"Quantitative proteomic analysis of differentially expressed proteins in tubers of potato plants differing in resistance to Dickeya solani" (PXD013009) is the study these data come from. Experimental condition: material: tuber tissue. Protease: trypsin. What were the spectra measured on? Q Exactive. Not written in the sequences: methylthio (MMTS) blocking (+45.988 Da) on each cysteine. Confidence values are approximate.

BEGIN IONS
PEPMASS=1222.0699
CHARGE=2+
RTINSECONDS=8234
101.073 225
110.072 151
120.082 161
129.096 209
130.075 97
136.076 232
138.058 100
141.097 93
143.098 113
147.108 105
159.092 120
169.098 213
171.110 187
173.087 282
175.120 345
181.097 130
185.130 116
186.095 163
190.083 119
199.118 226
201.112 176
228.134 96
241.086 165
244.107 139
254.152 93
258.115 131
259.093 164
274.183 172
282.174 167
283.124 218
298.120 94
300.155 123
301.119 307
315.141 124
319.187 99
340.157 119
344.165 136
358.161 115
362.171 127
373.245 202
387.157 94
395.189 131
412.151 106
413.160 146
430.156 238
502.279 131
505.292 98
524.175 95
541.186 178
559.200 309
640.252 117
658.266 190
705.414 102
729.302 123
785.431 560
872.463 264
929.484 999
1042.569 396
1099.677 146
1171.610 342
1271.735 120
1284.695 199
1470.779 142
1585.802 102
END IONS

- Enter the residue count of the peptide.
  Number of residues: 21.

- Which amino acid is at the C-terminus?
  Arginine [R].

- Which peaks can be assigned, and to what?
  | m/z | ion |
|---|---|
| 929.484 | y8 |
| 785.431 | y6 |
| 1042.569 | y9 |
| 175.120 | y1 |
| 1171.610 | y10 |
| 559.200 | b5 |
| 301.119 | b3 |
| 872.463 | y7 |
| 430.156 | b4 |
| 1284.695 | y11 |
| 658.266 | b6 |
| 541.186 | b5-H2O |
| 259.093 | internal-EE |
| 1470.779 | y12 |
| 300.155 | internal-EVA |
| 729.302 | b7 |
| 159.092 | imm W |
| 640.252 | b6-H2O |
| 358.161 | internal-EEV |
| 412.151 | b4-H2O |
| 1585.802 | y13 |

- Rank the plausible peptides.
  DGQEEVAEDWLEIGSPWEVVR
ID confidence: 99%